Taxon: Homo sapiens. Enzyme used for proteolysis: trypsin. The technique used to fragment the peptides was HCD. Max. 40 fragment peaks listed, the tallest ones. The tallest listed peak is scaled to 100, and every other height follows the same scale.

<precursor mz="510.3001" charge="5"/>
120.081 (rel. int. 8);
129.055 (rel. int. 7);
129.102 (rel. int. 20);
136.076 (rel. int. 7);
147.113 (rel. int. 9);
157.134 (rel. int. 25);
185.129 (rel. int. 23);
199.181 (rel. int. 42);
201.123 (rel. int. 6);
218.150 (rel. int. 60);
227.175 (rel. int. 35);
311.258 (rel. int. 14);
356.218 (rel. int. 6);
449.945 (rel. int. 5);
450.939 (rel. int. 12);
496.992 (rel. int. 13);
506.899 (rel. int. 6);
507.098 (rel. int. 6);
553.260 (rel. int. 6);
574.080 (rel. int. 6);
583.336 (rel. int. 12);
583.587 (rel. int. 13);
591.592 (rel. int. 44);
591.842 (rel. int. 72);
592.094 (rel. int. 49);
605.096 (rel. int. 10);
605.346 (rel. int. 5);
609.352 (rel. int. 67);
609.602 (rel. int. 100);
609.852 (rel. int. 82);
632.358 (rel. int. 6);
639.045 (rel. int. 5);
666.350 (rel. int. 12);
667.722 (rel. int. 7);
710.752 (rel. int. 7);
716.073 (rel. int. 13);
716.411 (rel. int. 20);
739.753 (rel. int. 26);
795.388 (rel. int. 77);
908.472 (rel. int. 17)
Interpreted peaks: 147.113 [y1 +K] | 218.150 [y2 +A] | 632.358 [y6] | 667.722 [y17 3+] | 185.129 [b2 +IA] | 129.102 [y1-H2O] | 201.123 [y2-NH3] | 157.134 [a2] | 506.899 [precursor-NH3 5+] | 136.076 [immonium Y] | 507.098 [precursor-NH3 5+ isotope]
Candidates:
1. IAAYKSILQERVKKTWTVVDAK: 0.60
Neutral mass: 2546.464 Da